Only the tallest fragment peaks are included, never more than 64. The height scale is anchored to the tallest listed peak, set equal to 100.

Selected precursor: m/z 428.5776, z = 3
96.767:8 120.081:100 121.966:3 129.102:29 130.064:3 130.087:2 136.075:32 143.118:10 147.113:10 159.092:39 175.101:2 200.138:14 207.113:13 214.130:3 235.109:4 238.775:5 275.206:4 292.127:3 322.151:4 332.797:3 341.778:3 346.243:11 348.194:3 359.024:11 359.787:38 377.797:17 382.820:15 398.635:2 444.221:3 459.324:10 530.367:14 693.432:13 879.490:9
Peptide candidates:
1. FSGLWYAIAKK (confidence 99%)
Mods: none
Calculated monoisotopic mass: 1282.7074 Da
Precursor error: +2.8 ppm
Intensity explained: 69%
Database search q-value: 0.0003
Order taken from the database: F1-S2, L4-W5
Annotated peaks: 147.113 -> y1 | 275.206 -> y2 | 346.243 -> y3 | 459.324 -> y4 | 530.367 -> y5 | 693.432 -> y6 | 235.109 -> b2 | 292.127 -> b3 | 129.102 -> y1-H2O | 130.087 -> y1-NH3 | 207.113 -> a2 | 200.138 -> internal AK | 348.194 -> internal YAI | 444.221 -> internal SGLW | 120.081 -> imm F | 136.075 -> imm Y | 159.092 -> imm W

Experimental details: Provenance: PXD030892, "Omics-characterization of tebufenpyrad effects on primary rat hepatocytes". The specimen is from Rattus norvegicus. The study examines how the pesticide and mitochondrial complex I inhibitor tebufenpyrad affects liver cells using proteomics. Primary rat hepatocytes were exposed for 24 hours to tebufenpyrad or a DMSO solvent control in triplicate, and both cell lysates and culture media (secretome) were analysed. The sample: treatment: vehicle (DMSO); dose: 0 µM (1% DMSO); time: 24 h. The digesting enzyme was trypsin. Measurements were performed with Q Exactive as the instrument.